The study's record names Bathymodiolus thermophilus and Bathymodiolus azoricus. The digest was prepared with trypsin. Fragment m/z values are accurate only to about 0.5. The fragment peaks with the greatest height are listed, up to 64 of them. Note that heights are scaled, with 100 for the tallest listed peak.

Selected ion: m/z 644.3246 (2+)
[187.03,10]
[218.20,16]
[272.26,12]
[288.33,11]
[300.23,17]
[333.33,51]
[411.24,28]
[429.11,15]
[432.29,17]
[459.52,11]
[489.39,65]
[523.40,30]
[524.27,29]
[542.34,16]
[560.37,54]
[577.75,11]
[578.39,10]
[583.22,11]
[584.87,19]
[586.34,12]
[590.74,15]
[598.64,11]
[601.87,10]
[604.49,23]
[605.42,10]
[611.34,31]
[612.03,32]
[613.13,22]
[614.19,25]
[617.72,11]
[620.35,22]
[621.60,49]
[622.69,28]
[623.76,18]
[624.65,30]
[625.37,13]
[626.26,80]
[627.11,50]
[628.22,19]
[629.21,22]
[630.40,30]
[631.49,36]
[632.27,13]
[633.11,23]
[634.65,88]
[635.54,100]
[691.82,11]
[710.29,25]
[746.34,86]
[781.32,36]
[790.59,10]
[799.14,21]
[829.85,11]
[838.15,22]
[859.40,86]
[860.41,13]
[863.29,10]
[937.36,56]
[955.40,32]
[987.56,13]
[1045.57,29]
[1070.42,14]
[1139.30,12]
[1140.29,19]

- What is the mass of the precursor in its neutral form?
  The neutral mass is 1286.635 Da, from (m/z − 1.00728) × 2.

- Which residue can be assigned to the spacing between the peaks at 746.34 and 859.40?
  The peaks are 113.06 apart, matching leucine or isoleucine (L/I) with residue mass 113.08.

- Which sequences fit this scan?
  {"ELGELDAAGVDAK": 0.99}

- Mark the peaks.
  218.20 y2 | 333.33 y3 | 432.29 y4 | 489.39 y5 | 560.37 y6 | 631.49 y7 | 746.34 y8 | 859.40 y9 | 1045.57 y11 | 523.40 y11++ | 300.23 b3 | 429.11 b4 | 542.34 b5 | 955.40 b10 | 1070.42 b11 | 411.24 b4-H2O | 710.29 b7-H2O | 272.26 a3 | 635.54 p-H2O++ | 860.41 y9 13C